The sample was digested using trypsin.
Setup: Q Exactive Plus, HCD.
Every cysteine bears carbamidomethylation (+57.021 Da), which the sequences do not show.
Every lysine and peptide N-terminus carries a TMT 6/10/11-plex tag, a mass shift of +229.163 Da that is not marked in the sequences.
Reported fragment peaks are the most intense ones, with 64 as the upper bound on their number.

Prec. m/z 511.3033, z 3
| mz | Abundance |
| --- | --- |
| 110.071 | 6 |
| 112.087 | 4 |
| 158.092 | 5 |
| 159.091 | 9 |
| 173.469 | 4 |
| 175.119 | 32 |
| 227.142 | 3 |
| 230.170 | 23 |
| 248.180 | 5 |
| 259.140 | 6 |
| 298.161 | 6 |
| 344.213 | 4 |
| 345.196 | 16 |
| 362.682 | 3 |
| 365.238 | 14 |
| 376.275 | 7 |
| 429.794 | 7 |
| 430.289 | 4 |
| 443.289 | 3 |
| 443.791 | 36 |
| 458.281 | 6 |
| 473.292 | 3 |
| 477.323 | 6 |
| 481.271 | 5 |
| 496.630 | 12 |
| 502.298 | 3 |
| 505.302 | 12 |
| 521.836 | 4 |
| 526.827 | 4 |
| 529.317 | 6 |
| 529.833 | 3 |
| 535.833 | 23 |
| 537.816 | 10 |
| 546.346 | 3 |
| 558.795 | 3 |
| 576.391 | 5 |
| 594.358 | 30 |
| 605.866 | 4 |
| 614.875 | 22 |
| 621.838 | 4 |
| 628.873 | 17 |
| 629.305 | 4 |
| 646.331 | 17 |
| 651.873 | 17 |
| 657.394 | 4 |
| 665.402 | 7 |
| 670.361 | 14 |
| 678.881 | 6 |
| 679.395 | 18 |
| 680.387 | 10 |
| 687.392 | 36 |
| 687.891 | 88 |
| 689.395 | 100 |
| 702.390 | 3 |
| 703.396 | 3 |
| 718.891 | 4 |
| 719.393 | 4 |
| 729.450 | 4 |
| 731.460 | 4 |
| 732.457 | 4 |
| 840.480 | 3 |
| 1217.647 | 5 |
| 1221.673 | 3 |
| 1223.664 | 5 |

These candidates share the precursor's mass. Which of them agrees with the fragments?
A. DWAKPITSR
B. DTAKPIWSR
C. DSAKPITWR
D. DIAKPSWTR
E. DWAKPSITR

D

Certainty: 99%
Peak annotations: b4 2+ 443.791 | y1 175.119 | y8 2+ 594.358 | cleaved tag 230.170 | b6 2+ 535.833 | b8 2+ 679.395 | y5 646.331 | b7 2+ 628.873 | b1 345.196 | p-H2O 3+ 505.302 | y7 2+ 537.816 | imm. W 159.091 | y2-NH3 259.140 | b2 458.281 | b3 529.317 | y1-NH3 158.092 | b6-H2O 2+ 526.827 | a2 430.289 | y5-NH3 629.305 | imm. R-NH3 112.087 | y6 2+ 502.298